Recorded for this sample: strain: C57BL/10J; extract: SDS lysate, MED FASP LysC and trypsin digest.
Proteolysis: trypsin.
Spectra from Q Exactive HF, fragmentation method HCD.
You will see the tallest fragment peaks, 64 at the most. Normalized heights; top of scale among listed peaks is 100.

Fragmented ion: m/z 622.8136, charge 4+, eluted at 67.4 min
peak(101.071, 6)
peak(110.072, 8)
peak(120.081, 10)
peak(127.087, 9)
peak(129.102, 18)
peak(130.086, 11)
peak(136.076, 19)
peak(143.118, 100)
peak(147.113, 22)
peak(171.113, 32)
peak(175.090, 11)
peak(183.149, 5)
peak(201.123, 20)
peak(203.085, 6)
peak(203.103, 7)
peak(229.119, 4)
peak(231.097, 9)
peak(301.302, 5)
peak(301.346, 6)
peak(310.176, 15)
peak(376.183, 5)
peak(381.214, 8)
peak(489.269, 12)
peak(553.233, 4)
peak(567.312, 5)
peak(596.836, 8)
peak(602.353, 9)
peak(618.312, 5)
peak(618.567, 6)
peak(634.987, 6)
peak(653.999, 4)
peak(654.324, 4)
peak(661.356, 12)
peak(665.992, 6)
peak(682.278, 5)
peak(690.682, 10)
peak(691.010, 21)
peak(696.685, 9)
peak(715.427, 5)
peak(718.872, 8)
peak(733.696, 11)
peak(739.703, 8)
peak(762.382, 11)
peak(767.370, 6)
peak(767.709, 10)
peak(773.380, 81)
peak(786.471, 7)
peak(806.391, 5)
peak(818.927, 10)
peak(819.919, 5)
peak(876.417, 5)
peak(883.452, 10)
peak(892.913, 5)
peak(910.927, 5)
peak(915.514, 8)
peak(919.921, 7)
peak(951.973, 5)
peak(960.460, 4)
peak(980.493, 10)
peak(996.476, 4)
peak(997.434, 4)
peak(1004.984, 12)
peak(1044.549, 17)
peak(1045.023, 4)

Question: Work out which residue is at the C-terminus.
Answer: Lysine (K)

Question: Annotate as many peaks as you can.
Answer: a2 at 143.118; y20 3+ at 773.380; b2 at 171.113; y1 at 147.113; int. VT at 201.123; immonium Y at 136.076; y1-H2O at 129.102; y2 at 310.176; b18 2+ at 1004.984; y11 2+ at 661.356; y13 2+ at 762.382; y1-NH3 at 130.086; y15 2+ at 883.452; y17 2+ at 980.493; y14 2+ at 818.927; y18 3+ at 696.685; int. TE at 231.097; immonium H at 110.072; y10 2+ at 596.836; y3 at 381.214; y12 2+ at 718.872; y19 3+ at 739.703; int. TE-CO at 203.103; precursor-NH3 4+ at 618.567; immonium Q at 101.071; y16 3+ at 634.987; y21 3+ at 806.391; y16 2+ at 951.973; y5 at 567.312; precursor-H2O 4+ at 618.312; y17 3+ at 653.999; b18-NH3 2+ at 996.476

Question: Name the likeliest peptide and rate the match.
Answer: AVTEQGHELSN(+0.98)EERNLLSVAYK (0.95)

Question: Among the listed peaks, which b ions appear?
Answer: b2 and b18.

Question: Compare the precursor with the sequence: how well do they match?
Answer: The mass error is +0.5 ppm, as the calculated m/z is 622.8133.